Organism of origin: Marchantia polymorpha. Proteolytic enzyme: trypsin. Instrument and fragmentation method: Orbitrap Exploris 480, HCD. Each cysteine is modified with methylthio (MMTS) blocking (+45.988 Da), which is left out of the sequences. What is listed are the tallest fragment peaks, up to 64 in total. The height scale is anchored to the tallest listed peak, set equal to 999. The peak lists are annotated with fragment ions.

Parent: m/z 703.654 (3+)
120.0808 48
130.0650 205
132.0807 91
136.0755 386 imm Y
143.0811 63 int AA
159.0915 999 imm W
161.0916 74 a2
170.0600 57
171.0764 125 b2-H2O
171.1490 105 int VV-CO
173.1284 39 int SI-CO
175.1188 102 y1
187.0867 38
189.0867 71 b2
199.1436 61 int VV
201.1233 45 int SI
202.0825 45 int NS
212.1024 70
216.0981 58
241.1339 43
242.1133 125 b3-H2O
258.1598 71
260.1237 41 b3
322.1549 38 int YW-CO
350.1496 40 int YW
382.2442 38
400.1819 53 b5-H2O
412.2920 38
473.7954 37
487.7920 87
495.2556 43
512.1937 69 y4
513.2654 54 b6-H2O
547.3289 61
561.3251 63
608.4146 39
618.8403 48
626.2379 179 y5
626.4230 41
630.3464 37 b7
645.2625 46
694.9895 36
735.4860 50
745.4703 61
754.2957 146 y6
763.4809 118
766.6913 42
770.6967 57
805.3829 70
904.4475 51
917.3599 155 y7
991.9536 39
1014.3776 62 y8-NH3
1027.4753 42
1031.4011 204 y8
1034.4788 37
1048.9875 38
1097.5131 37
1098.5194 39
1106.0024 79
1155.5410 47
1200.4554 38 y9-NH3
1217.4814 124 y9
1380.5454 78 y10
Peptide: STAASIVVYWNYQNSTCR
Certainty: high, 99%
PTMs: only the fixed ones | Molecular formula: C91H137N25O29S2 | Monoisotopic mass: 2107.9455 Da | Cleavages seen: 11 of 17 | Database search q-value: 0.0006 | Protein: Protease 1 (P15636) | Taxon: Achromobacter lyticus | Observed mass: 2107.940 Da | Stretches of unproven order: S1-T2, A4-V7, S15-C17